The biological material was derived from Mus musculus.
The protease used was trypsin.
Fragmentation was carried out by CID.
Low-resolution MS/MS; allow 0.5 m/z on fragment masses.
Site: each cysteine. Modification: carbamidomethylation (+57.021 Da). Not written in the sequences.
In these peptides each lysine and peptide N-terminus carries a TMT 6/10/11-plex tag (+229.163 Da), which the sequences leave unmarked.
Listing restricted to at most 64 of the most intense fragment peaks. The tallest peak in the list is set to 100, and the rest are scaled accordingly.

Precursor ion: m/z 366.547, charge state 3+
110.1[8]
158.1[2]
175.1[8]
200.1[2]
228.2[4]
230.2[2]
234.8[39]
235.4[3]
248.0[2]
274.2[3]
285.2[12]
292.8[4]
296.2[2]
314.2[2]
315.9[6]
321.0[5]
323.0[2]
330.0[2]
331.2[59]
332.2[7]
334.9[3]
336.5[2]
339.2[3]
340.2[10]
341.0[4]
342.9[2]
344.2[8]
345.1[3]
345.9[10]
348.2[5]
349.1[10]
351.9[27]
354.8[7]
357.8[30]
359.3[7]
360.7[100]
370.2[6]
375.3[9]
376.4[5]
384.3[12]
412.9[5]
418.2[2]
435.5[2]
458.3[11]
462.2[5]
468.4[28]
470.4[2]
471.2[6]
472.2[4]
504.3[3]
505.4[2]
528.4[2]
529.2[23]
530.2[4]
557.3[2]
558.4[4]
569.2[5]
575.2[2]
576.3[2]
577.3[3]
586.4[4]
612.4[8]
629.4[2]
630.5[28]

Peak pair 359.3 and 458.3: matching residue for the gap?
They sit 99.0 apart, and that matches valine (V) (residue mass 99.1).

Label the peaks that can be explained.
175.1 (y1 +R); 274.2 (y2 +V); 331.2 (y3 +G); 468.4 (y4 +H); 234.8 (y4++); 285.2 (y5++ +T); 359.3 (b1 +E); 458.3 (b2 +V); 529.2 (b3 +A); 630.5 (b4 +T); 384.3 (b5++ +H); 375.3 (b5-H2O++); 360.7 (prec-H2O+++); 110.1 (imm. H); 530.2 (b3 M+1)

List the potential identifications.
EVATHGVR (0.99)